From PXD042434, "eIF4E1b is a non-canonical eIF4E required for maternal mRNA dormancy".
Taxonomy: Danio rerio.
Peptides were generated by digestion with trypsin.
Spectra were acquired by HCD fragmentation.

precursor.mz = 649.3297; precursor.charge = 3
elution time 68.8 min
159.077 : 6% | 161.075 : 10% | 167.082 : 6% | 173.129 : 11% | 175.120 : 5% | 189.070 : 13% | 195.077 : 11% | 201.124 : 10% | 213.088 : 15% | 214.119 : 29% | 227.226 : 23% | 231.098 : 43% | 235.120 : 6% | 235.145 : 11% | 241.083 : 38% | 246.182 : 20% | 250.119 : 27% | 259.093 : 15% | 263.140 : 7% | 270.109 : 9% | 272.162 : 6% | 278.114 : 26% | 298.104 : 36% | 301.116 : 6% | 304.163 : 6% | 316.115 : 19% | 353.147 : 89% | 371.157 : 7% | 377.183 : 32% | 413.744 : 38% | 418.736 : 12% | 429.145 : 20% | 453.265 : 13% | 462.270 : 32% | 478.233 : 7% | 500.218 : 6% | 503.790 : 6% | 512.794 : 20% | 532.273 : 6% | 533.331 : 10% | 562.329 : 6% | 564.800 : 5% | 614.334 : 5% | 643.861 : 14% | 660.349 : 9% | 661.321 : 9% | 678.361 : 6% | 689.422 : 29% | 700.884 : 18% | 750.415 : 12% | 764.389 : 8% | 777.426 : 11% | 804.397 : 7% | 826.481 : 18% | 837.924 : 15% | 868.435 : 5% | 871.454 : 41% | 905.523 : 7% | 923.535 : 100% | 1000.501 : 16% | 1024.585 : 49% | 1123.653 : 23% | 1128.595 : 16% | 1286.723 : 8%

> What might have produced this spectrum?
1. EEGMVNYVTPHGVSSIVK: 99%

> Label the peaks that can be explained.
923.535 y9 | 1024.585 y10 | 231.098 a2 | 413.744 y8++ | 241.083 b2-H2O | 298.104 b3-H2O | 462.270 y9++ | 377.183 internal VNY | 689.422 y7 | 214.119 internal VN | 250.119 internal NY-CO | 278.114 internal NY | 1123.653 y11 | 512.794 y10++ | 246.182 y2 | 429.145 b4-H2O | 316.115 b3 | 826.481 y8 | 700.884 y13++ | 259.093 b2 | 643.861 y12++ | 453.265 y9-H2O++ | 189.070 internal GM | 750.415 y14++ | 173.129 internal VT-CO | 235.145 internal YV-CO | 161.075 internal GM-CO | 201.124 internal VT | 533.331 y5 | 1286.723 y12 | 478.233 internal NYVT | 263.140 internal YV | 905.523 y9-H2O | 503.790 y10-H2O++ | 562.329 y11++ | 235.120 internal PH